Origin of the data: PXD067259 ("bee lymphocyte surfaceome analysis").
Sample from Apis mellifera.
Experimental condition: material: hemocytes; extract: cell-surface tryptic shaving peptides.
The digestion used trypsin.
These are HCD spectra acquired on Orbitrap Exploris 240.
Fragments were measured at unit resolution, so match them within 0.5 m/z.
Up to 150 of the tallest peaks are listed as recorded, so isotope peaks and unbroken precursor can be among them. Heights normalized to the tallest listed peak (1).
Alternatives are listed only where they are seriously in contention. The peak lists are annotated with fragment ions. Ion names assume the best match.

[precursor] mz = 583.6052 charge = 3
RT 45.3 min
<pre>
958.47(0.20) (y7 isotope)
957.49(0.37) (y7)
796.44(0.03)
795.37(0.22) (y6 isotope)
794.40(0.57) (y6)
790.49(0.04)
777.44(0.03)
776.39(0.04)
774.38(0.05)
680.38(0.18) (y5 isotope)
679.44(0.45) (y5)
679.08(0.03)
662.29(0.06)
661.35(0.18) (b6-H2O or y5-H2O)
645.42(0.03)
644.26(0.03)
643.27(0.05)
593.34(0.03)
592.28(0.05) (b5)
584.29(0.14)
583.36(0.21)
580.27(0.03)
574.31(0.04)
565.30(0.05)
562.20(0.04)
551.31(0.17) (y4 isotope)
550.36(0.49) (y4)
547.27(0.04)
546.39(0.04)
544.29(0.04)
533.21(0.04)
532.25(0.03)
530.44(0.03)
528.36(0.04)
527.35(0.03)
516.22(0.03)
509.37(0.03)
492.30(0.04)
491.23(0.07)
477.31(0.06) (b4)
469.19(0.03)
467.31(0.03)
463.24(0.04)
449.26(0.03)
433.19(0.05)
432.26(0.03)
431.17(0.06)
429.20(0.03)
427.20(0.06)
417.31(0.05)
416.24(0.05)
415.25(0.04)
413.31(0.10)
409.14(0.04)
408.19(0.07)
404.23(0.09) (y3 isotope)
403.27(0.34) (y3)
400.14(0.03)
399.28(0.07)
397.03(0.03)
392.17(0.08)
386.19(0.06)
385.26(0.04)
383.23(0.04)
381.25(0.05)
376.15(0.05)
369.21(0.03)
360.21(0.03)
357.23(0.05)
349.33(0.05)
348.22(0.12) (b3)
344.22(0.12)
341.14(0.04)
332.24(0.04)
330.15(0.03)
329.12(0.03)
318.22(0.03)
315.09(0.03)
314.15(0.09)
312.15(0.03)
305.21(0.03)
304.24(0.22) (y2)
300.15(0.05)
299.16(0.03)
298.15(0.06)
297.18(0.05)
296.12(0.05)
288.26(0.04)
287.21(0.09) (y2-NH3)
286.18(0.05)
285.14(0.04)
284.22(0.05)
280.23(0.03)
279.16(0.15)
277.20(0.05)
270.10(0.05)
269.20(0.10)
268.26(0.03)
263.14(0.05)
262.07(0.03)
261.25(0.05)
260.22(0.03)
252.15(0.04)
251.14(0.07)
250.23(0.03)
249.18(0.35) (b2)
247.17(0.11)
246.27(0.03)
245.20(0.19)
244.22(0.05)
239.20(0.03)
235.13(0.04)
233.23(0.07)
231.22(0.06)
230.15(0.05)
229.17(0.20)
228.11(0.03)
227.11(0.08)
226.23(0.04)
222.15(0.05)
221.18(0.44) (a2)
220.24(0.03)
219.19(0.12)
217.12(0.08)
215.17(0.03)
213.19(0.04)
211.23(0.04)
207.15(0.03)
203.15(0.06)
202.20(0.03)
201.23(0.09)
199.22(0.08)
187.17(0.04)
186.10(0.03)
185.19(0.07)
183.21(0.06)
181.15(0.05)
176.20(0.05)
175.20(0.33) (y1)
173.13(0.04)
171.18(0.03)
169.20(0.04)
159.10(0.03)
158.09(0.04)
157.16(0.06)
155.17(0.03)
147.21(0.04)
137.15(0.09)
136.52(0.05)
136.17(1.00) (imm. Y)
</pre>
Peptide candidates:
  TFVEDSIYDEFVER - 99%
Calculated monoisotopic mass: 1747.7941 Da
Error: -0.2 ppm
Share of listed intensity explained: 47%
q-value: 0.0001
Protein's organism: Apis mellifera
Observed mass: 1747.794 Da
Order taken from the database: T1-F2, S6-I7